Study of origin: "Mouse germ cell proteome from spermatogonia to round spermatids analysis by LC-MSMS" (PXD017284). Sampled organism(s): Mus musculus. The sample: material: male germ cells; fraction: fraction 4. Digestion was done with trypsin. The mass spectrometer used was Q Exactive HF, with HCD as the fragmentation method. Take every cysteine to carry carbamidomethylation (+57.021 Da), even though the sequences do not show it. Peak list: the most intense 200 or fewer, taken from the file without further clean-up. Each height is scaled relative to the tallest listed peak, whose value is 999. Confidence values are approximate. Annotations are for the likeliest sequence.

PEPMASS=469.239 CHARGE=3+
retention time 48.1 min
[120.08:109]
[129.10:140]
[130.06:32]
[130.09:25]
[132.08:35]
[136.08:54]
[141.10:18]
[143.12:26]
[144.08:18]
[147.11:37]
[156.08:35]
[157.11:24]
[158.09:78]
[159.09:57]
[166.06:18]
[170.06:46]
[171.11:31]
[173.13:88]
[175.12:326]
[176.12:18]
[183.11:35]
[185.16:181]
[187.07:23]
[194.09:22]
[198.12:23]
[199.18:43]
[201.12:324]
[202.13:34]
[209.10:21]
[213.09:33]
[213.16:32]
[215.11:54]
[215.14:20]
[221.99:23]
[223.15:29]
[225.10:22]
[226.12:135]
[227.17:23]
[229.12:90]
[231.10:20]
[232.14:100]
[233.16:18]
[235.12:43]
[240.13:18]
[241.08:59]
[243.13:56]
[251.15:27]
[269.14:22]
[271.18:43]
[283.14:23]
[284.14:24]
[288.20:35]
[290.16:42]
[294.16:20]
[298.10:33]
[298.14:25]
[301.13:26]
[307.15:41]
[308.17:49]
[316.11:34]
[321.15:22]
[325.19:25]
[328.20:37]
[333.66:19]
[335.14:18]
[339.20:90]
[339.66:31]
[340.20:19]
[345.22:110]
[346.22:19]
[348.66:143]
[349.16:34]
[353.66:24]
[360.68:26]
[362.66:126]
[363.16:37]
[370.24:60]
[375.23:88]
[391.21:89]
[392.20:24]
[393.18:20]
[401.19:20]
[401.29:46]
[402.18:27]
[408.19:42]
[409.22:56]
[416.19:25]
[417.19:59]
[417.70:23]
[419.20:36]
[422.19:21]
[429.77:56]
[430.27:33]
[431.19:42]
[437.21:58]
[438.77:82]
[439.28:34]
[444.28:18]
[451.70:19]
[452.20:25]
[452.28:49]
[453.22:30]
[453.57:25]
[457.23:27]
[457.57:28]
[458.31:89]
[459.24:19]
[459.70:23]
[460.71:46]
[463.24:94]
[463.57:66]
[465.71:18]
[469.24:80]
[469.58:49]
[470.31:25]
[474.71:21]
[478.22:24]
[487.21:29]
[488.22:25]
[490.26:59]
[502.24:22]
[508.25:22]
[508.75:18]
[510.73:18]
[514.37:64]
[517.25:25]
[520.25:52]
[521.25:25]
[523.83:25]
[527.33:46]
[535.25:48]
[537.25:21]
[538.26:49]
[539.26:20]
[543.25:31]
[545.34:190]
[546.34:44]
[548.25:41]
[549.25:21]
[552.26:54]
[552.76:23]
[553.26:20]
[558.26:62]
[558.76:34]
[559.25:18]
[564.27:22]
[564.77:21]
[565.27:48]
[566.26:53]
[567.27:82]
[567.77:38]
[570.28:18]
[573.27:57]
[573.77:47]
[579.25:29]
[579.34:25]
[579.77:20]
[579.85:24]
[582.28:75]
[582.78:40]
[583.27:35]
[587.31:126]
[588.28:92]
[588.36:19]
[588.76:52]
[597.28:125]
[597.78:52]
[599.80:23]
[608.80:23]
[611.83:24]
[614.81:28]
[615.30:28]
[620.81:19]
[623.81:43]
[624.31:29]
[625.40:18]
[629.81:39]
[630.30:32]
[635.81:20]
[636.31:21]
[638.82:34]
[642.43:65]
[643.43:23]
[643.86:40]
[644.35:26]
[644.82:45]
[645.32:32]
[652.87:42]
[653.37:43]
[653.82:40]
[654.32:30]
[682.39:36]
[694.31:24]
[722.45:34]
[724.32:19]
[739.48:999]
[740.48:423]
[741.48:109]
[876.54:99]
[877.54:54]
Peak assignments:
157.11,y1-H2O
158.09,y1-NH3
175.12,y1
176.12,y1 isotope
185.16,a2
213.16,b2
215.11,y2-NH3
232.14,y2
328.20,y3-NH3
345.22,y3
346.22,y3 isotope
416.19,y7-H2O^2+
422.19,b8-H2O^2+
431.19,b8^2+
458.31,y4
463.24,precursor-H2O^3+
463.57,precursor-H2O^3+ isotope
465.71,b9-H2O^2+
469.24,precursor^3+
469.58,precursor^3+ isotope
474.71,b9^2+
527.33,y5-H2O
545.34,y5
546.34,y5 isotope
588.28,y11-H2O^2+
588.76,y11-NH3^2+
597.28,y11^2+
597.78,y11^2+ isotope
644.82,y12-H2O^2+
645.32,y12-H2O^2+ isotope
653.82,y12^2+
654.32,y12^2+ isotope
682.39,y6
724.32,b7
Likeliest peptide: VISLSGEHSIIGR with a calcium ion in place of two protons (+37.947 Da); the site is not settled
Confidence: 0.90
Protein match: Superoxide dismutase [Cu-Zn] (Sod1, P08228)
Protein's organism: Mus musculus